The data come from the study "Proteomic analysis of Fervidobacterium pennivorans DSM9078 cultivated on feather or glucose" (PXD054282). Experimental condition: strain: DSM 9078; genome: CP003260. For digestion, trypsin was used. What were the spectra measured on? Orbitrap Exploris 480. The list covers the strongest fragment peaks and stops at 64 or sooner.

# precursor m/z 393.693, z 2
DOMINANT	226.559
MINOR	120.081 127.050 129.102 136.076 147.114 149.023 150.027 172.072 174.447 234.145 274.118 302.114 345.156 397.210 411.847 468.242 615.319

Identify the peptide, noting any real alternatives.
GNFAYSK
Probability: 0.99

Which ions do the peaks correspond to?
120.081 (imm. F), 129.102 (y1-H2O), 136.076 (imm. Y), 147.114 (y1), 172.072 (b2), 234.145 (y2), 302.114 (b3-NH3), 397.210 (y3), 468.242 (y4), 615.319 (y5)

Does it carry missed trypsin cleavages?
No, none.